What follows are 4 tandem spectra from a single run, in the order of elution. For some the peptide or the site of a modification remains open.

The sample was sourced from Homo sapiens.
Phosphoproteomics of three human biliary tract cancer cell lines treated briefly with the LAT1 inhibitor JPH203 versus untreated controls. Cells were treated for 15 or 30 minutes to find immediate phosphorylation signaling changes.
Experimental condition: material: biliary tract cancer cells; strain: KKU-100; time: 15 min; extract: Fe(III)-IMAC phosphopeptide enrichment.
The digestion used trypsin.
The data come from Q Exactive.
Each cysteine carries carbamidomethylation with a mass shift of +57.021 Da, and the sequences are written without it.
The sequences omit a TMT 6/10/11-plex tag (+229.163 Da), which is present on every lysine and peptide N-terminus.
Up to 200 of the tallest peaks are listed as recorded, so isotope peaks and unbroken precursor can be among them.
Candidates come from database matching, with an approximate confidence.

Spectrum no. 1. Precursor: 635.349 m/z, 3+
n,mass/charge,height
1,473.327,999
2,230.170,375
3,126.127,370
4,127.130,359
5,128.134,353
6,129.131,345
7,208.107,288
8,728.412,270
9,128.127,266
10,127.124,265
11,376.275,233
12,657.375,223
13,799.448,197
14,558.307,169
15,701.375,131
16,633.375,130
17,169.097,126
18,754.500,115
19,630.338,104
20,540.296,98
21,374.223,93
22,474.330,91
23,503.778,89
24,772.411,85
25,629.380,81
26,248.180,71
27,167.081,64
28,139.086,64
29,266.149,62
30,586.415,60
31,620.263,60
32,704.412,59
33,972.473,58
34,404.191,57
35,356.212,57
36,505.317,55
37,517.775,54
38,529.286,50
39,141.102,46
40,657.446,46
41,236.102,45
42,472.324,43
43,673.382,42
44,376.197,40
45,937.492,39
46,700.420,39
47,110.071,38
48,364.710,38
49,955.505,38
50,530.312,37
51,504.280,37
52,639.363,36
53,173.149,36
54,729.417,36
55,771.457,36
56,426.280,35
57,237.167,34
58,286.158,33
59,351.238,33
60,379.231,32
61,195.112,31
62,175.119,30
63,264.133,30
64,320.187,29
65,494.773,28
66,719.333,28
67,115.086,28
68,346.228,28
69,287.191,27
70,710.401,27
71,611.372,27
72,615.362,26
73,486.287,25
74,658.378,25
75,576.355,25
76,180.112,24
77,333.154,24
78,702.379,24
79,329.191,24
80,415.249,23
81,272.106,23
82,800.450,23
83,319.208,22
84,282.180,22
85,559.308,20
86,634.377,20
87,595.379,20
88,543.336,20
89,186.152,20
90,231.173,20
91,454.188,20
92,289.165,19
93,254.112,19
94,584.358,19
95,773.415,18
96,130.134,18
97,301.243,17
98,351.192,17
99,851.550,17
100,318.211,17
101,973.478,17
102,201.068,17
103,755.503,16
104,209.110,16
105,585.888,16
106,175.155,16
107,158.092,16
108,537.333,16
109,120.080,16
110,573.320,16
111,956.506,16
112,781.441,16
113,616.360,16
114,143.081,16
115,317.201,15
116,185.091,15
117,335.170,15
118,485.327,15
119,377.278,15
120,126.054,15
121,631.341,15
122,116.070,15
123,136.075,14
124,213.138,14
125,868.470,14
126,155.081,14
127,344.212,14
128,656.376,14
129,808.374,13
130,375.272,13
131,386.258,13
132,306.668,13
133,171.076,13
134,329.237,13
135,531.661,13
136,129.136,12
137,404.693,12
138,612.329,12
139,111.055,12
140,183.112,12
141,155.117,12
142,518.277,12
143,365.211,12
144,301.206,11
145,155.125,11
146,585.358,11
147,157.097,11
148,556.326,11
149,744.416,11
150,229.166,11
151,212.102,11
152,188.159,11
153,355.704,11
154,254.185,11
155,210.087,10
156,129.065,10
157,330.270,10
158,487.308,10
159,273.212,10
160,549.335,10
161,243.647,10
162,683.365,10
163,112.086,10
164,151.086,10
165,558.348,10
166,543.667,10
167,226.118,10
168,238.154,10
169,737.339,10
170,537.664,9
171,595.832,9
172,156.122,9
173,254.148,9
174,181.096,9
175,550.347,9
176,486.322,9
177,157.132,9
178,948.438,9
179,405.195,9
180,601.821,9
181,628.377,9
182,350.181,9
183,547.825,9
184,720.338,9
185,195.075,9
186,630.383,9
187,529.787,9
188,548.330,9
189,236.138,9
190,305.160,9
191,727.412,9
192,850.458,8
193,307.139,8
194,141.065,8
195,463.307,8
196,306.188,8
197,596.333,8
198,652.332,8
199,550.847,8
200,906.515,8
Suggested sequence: GSPSVAASS(ph)PPAIPK (75%); or GSPSVAAS(ph)SPPAIPK (20%)
Protein match: Zinc finger protein 592 (ZNF592, Q92610)
Residues: 360-374
Peak labels (best match):
- internal-AA-CO, 115.086
- tag reporter, 126.127
- tag reporter, 127.124
- tag reporter, 127.130
- tag reporter, 128.127
- tag reporter, 128.134
- tag reporter, 129.131
- tag reporter, 129.136
- tag reporter, 130.134
- internal-PA-CO, 141.102
- internal-AA, 143.081
- internal-SP-CO, 157.097
- internal-SP-H2O, 167.081
- internal-PA, 169.097
- internal-SP, 185.091
- internal-PP, 195.112
- cleaved tag, 230.170
- cleaved tag isotope, 231.173
- y2²⁺, 237.167
- internal-PPA, 266.149
- internal-PAI, 282.180
- b1, 287.191
- a2, 346.228
- b2-H2O, 356.212
- b2, 374.223
- y1, 376.275
- y1 isotope, 377.278
- internal-PPAI, 379.231
- y6²⁺, 426.280
- y2, 473.327
- y2 isotope, 474.330
- a4, 530.312
- b4-H2O, 540.296
- b4, 558.307
- b4 isotope, 559.308
- y3, 586.415
- a5, 629.380
- a5 isotope, 630.383
- b5-H2O, 639.363
- b5, 657.375
- y4, 657.446
- b5 isotope, 658.378
- a6, 700.420
- b6-H2O, 710.401
- b6, 728.412
- b6 isotope, 729.417
- y5, 754.500
- y5 isotope, 755.503
- a7, 771.457
- b7-H2O, 781.441
- b7, 799.448
- b7 isotope, 800.450
- y6, 851.550
- b8-H2O, 868.470
- b9-H3PO4, 955.505
- b9-H3PO4 isotope, 956.506

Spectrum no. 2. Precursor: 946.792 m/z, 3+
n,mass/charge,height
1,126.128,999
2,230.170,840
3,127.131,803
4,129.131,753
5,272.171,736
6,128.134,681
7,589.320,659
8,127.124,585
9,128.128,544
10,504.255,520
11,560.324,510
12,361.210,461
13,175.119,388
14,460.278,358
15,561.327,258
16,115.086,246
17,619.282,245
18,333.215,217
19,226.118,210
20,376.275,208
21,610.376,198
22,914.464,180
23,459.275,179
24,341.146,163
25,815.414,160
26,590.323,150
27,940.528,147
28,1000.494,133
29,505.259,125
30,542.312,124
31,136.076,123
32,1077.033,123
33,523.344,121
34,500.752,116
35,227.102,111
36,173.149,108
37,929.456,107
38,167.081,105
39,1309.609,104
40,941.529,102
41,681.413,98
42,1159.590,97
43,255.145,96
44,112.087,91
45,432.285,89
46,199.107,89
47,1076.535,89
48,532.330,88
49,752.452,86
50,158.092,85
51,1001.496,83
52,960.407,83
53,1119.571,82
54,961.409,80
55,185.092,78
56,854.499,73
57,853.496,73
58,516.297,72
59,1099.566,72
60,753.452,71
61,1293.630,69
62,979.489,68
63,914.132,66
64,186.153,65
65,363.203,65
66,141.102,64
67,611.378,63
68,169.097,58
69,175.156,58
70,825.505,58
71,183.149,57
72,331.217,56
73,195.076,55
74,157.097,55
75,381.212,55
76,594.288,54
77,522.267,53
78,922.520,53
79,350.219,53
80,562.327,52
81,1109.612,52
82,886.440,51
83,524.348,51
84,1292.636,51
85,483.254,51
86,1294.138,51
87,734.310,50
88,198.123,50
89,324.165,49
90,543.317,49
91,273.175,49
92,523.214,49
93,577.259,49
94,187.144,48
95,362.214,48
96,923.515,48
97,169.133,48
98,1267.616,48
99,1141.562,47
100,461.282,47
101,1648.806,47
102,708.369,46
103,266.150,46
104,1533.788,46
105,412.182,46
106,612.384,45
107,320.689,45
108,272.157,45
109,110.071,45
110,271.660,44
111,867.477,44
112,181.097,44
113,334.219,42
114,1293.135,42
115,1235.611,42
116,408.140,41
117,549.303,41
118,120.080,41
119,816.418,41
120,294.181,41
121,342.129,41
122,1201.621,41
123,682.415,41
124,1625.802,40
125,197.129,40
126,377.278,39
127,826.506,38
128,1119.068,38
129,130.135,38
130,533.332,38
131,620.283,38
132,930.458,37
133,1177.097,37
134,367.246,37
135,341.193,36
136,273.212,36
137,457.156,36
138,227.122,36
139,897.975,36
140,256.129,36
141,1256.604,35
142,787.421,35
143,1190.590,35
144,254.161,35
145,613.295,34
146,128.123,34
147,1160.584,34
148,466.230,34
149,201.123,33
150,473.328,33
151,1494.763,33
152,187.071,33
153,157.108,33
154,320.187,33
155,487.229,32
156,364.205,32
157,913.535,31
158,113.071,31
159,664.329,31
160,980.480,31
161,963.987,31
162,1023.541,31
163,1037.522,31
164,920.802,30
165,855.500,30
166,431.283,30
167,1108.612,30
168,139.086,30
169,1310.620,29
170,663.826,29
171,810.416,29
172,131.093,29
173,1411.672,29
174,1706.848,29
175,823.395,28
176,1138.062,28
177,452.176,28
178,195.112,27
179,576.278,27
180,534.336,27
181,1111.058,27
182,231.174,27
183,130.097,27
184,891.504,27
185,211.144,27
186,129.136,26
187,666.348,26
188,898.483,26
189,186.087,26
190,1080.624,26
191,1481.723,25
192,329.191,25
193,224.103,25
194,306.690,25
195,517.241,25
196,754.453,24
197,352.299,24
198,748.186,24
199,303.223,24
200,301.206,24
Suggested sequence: MVEPENAVTITPLRPEDDYS(ph)PR (99%)
Molecular formula: C117[13C]4H194N30[15N]O43PS
Intensity explained: 61%
Protein match: Protein scribble homolog (SCRIB, Q14160)
Residues: 816-837
Peak labels:
- imm R-NH3, 112.087
- tag reporter, 126.128
- tag reporter, 127.124
- tag reporter, 127.131
- tag reporter, 128.123
- tag reporter, 128.128
- tag reporter, 128.134
- tag reporter, 129.131
- tag reporter, 129.136
- tag reporter, 130.135
- imm Y, 136.076
- y1-H2O, 157.108
- y1-NH3, 158.092
- y1, 175.119
- internal-TP-H2O, 181.097
- internal-PL-CO, 183.149
- internal-NA, 186.087
- internal-TP, 199.107
- internal-VT, 201.123
- internal-PL, 211.144
- internal-EP, 227.102
- cleaved tag, 230.170
- cleaved tag isotope, 231.174
- y2-H2O, 254.161
- y2-NH3, 255.145
- y2, 272.171
- y2 isotope, 273.175
- a1, 333.215
- a1 isotope, 334.219
- internal-PEN, 341.146
- y3-H3PO4, 341.193
- internal-PED, 342.129
- b1, 361.210
- b1 isotope, 362.214
- internal-PLR, 367.246
- internal-PENA, 412.182
- a2, 432.285
- internal-PEDD, 457.156
- b2, 460.278
- b2 isotope, 461.282
- y4-H3PO4, 504.255
- y4-H3PO4 isotope, 505.259
- b3, 589.320
- b3 isotope, 590.323
- y5-H3PO4, 619.282
- y5-H3PO4 isotope, 620.283
- y11-H3PO4²⁺, 663.826
- y11-H3PO4²⁺ isotope, 664.329
- internal-PLRPED, 708.369
- y6-H3PO4, 734.310
- a5, 787.421
- b5, 815.414
- b5 isotope, 816.418
- precursor-H3PO4³⁺, 914.132
- precursor-H3PO4³⁺ isotope, 914.464
- b6, 929.456
- b6 isotope, 930.458
- y8-H3PO4, 960.407
- y8-H3PO4 isotope, 961.409
- b7, 1000.494
- b7 isotope, 1001.496
- y19-H3PO4²⁺, 1076.535
- y19-H3PO4²⁺ isotope, 1077.033
- b8, 1099.566
- b18²⁺, 1119.068
- b18²⁺ isotope, 1119.571
- y21-H3PO4²⁺, 1190.590
- b12-NH3, 1494.763

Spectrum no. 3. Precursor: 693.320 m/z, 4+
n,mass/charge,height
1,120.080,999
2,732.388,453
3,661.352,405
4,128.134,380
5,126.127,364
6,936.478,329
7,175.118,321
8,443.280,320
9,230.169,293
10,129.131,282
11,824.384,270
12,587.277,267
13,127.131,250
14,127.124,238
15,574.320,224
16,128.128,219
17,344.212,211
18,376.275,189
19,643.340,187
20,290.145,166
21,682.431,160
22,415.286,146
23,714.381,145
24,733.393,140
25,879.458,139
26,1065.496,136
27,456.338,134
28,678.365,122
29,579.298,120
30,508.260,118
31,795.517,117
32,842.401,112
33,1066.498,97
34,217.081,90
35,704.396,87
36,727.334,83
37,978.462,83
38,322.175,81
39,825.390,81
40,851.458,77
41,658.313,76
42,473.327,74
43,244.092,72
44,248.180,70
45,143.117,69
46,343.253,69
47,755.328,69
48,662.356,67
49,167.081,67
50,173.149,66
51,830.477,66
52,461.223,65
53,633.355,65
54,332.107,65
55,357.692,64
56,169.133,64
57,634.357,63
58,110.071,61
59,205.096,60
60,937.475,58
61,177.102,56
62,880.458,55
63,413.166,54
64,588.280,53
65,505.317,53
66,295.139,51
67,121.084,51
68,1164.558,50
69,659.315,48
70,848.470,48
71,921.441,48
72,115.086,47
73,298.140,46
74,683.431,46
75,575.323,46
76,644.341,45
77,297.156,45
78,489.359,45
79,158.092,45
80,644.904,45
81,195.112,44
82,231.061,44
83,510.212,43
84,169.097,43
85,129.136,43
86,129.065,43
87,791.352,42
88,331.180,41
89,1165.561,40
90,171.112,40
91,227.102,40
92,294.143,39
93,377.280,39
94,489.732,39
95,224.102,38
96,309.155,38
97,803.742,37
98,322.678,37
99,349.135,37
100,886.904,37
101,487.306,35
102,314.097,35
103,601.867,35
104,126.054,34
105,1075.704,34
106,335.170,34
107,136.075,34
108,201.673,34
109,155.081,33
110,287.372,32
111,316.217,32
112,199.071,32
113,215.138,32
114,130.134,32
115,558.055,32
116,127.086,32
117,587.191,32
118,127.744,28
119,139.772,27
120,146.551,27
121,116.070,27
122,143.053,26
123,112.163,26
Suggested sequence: NVMSAFGLTDDQVSGPPS(ph)APAEDR (99%)
Molecular formula: C111[13C]4H182N30[15N]O44PS
Intensity explained: 74%
Protein match: Protein TFG (TFG, Q92734)
Residues: 180-203
Peak labels:
- imm F, 120.080
- imm F isotope, 121.084
- tag reporter, 126.127
- internal-GP-CO, 127.086
- tag reporter, 127.124
- tag reporter, 127.131
- tag reporter, 128.128
- tag reporter, 128.134
- tag reporter, 129.131
- tag reporter, 129.136
- tag reporter, 130.134
- internal-GL-CO, 143.117
- internal-GP, 155.081
- y1-NH3, 158.092
- internal-AP, 169.097
- internal-GL, 171.112
- y1, 175.118
- internal-FG-CO, 177.102
- internal-PP, 195.112
- internal-TD-H2O, 199.071
- internal-FG, 205.096
- internal-LT, 215.138
- internal-TD, 217.081
- cleaved tag, 230.169
- internal-DD, 231.061
- internal-DQ, 244.092
- y2, 290.145
- y5²⁺, 294.143
- internal-PAE, 298.140
- internal-TDD-H2O, 314.097
- a1, 316.217
- internal-TDD, 332.107
- b1, 344.212
- internal-PAED, 413.166
- a2, 415.286
- b2, 443.280
- y9-H3PO4²⁺, 461.223
- y10-H3PO4²⁺, 489.732
- y9²⁺, 510.212
- b3, 574.320
- b3 isotope, 575.323
- y5, 587.277
- y5 isotope, 588.280
- a4, 633.355
- b4-H2O, 643.340
- b4-H2O isotope, 644.341
- y6, 658.313
- y6 isotope, 659.315
- b4, 661.352
- b4 isotope, 662.356
- a5, 704.396
- b5-H2O, 714.381
- y7-H3PO4, 727.334
- b5, 732.388
- b5 isotope, 733.393
- y8-H3PO4, 824.384
- y8-H3PO4 isotope, 825.390
- a6, 851.458
- b6, 879.458
- b6 isotope, 880.458
- y9-H3PO4, 921.441
- b7, 936.478
- b7 isotope, 937.475
- y10-H3PO4, 978.462
- y11-H3PO4, 1065.496
- y11-H3PO4 isotope, 1066.498
- y12-H3PO4, 1164.558
- y12-H3PO4 isotope, 1165.561

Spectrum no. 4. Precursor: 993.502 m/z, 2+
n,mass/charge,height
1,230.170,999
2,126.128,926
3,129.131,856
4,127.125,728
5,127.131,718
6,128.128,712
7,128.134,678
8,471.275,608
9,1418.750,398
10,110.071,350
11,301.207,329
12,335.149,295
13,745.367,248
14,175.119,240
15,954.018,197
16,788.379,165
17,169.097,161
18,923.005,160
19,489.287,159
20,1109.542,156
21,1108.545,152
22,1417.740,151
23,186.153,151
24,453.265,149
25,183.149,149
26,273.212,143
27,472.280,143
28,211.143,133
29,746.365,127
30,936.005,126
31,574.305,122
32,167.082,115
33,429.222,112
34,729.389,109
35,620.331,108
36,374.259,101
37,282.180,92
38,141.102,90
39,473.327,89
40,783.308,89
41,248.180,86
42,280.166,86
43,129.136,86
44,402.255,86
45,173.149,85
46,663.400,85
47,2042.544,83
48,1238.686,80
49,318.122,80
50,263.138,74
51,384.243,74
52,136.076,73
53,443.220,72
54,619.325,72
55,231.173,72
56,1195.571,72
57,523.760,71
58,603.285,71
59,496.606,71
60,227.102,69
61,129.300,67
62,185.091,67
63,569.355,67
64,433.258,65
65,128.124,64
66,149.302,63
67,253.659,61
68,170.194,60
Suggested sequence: ATS(ph)PLVSLYPALECR (98%)
Molecular formula: C82[13C]4H142N20[15N]O28PS
Intensity explained: 66%
Protein match: OTU domain-containing protein 5 (OTUD5, Q96G74)
Residues: 506-520
Peak labels:
- tag reporter, 126.128
- tag reporter, 127.125
- tag reporter, 127.131
- tag reporter, 128.124
- tag reporter, 128.128
- tag reporter, 128.134
- tag reporter, 129.131
- tag reporter, 129.136
- imm Y, 136.076
- y1, 175.119
- cleaved tag, 230.170
- cleaved tag isotope, 231.173
- a1, 273.212
- internal-PAL, 282.180
- b1, 301.207
- y2-NH3, 318.122
- y2, 335.149
- a2, 374.259
- b2-H2O, 384.243
- b2, 402.255
- b3-H3PO4, 471.275
- b3-H3PO4 isotope, 472.280
- y6, 745.367
- y6 isotope, 746.365
- y9, 1108.545
- y9 isotope, 1109.542
- y12, 1417.740